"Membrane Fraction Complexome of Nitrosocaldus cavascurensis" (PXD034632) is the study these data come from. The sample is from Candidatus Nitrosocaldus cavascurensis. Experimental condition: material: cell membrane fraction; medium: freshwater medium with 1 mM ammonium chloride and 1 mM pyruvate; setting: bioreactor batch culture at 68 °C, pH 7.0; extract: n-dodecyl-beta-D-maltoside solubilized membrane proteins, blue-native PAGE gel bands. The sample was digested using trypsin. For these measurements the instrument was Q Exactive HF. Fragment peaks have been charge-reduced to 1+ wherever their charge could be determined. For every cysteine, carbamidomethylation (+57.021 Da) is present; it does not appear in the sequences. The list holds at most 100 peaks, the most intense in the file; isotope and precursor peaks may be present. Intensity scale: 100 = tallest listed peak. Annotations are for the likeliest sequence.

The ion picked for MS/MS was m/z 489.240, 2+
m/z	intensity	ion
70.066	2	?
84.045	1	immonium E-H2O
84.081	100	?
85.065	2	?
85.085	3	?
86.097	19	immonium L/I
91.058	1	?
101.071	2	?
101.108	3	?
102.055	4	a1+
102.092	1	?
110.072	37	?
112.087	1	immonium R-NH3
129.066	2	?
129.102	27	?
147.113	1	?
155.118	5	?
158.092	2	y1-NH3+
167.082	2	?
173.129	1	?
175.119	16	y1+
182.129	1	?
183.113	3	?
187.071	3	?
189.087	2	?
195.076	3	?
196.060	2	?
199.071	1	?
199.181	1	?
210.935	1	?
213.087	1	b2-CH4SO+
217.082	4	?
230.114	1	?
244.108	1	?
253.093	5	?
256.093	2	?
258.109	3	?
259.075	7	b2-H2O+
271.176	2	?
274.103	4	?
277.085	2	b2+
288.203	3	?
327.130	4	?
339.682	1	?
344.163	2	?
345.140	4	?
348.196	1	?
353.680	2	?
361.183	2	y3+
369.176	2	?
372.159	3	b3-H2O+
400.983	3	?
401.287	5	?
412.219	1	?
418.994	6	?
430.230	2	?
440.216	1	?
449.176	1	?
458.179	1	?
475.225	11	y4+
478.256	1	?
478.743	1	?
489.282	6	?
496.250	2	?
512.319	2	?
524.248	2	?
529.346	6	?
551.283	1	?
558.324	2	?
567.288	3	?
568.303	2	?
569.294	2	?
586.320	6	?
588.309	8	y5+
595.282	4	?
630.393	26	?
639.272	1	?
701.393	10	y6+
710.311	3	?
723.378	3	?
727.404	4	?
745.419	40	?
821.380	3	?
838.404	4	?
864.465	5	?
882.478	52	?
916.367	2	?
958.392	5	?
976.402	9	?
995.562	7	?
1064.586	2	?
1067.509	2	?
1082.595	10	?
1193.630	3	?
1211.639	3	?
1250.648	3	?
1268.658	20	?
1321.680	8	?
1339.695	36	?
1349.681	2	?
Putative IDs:
- EM(ox)LINGER (prob. 90%)
Formula: C39H68N12O15S; Monoisotopic mass: 976.4648 Da; Intensity explained: 13%; Bond coverage: 5 of 7; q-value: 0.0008; Source protein: DUF1616 domain-containing protein (NCAV_0610, A0A2K5AQ73); Protein positions: 158-165; Neutral mass: 976.465 Da; Residues the ladder does not order: E1-M2, G6-E7